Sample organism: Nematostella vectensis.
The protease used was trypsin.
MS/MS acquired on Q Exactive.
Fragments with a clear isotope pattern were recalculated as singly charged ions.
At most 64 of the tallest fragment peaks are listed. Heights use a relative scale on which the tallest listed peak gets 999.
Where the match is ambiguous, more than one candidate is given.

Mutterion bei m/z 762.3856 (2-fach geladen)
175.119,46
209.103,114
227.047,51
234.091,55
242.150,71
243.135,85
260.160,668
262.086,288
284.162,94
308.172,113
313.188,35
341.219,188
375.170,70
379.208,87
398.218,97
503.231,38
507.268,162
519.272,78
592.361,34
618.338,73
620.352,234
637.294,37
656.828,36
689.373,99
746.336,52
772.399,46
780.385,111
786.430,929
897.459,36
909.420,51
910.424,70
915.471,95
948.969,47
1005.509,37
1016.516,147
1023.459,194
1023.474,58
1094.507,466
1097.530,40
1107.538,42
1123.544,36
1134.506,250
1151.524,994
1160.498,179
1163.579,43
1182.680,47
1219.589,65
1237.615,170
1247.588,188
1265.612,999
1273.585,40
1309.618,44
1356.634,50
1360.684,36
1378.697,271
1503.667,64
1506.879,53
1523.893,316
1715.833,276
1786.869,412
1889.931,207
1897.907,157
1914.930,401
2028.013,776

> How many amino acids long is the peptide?
Residues: 14.

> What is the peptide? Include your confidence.
- AHVAQLC[Carbamidomethyl]ENAGLLQ	99%

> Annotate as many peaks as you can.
[(209.103, "b2+"), (242.150, "y2-H2O+"), (243.135, "y2-NH3+"), (260.160, "y2+"), (308.172, "b3+"), (313.188, "int. AQL"), (379.208, "b4+"), (503.231, "b9-H2O++"), (507.268, "b5+"), (592.361, "a6+"), (620.352, "b6+"), (780.385, "b7+"), (909.420, "b8+"), (1023.474, "b9+"), (1094.507, "b10+"), (1134.506, "b11-NH3+"), (1151.524, "b11+"), (1247.588, "b12-NH3+")]

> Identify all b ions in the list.
b2, b3, b4, b5, b6, b7, b8, b9, b10 and b11.

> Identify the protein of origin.
Clathrin heavy chain (NEMVEDRAFT_v1g163153, A7RVC0), residues 612 to 625.

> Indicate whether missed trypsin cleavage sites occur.
None present.